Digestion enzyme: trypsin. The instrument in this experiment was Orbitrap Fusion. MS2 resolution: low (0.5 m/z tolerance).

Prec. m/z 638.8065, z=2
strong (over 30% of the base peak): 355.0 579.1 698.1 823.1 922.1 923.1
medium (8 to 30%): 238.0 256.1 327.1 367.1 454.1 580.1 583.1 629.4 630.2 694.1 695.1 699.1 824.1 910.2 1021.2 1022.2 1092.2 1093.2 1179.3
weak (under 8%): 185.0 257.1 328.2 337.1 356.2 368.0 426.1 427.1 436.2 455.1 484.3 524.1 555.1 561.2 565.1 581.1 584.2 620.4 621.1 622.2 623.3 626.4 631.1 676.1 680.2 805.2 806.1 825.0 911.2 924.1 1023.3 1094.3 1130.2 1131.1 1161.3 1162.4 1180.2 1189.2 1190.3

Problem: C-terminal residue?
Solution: Lysine (K)

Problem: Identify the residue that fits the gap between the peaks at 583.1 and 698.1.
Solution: Gap 115.0: aspartate (D), residue mass 115.0.

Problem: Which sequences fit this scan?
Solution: {"PSAVVEDPDGYK": "99%"}

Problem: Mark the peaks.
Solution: b(2) 185.0; b(3)-H2O 238.0; b(3) 256.1; a(4) 327.1; b(4)-H2O 337.1; b(4) 355.0; b(4) iso1 356.2; y(3) 367.1; y(3) iso1 368.0; a(5) 426.1; b(5)-H2O 436.2; b(5) 454.1; b(5) iso1 455.1; a(6) 555.1; b(6)-H2O 565.1; y(5) 579.1; y(5) iso1 580.1; b(6) 583.1; b(6) iso1 584.2; y(6)-H2O 676.1; b(7)-H2O 680.2; y(6) 694.1; y(6) iso1 695.1; b(7) 698.1; b(7) iso1 699.1; y(7)-H2O 805.2; y(7) 823.1; y(7) iso1 824.1; b(9) 910.2; b(9) iso1 911.2; y(8) 922.1; y(8) iso1 923.1; y(9) 1021.2; y(9) iso1 1022.2; y(10) 1092.2; y(10) iso1 1093.2; b(11) 1130.2; b(11) iso1 1131.1; y(11) 1179.3; y(11) iso1 1180.2

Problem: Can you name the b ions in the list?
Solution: b2, b3, b4, b5, b6, b7, b9 and b11.

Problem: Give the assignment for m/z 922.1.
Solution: m/z 922.1 is identified as y(8), representing the last 8 residues (VEDPDGYK), charge 1+.

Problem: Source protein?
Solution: lactoylglutathione lyase (KP509_31G063600, A0A8T2QYQ6), residues 128 to 139.